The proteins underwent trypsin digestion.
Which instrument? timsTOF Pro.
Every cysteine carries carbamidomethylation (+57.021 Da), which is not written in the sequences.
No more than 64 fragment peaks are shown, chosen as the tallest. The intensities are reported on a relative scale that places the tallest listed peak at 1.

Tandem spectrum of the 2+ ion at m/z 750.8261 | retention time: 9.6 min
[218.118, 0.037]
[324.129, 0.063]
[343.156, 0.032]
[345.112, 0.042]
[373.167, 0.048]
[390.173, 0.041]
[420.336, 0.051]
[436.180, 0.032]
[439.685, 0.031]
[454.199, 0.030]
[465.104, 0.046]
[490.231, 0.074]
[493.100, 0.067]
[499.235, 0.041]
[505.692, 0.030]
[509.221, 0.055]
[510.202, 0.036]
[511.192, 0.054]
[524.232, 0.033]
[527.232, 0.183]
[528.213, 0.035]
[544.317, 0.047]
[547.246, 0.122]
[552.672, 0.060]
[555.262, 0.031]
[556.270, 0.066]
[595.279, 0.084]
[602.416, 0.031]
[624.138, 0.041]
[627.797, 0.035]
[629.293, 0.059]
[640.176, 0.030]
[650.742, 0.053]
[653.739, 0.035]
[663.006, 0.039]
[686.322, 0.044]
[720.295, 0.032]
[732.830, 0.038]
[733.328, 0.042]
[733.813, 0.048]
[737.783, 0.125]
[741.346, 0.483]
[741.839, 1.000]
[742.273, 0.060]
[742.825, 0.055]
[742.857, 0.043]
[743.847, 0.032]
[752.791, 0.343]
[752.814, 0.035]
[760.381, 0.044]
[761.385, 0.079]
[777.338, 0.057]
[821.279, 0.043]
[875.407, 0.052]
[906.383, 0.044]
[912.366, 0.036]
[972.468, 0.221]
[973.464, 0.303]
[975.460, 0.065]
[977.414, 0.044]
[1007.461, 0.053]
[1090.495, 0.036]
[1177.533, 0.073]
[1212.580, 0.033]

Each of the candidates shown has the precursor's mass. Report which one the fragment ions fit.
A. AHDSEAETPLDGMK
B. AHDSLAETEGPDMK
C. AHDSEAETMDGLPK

Answer: B

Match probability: 99%
Fragment ions: {"547.25": "y5", "595.28": "b6", "490.23": "y4", "1177.53": "y11", "324.13": "b3", "777.34": "y7", "977.41": "y9", "906.38": "y8", "1090.50": "y10"}
Further peaks fit a co-eluting peptide: QNFHPDSEAAINR/2 at m/z 749.85, with b3 390.17, b4 527.23, y5 544.32, y9 972.47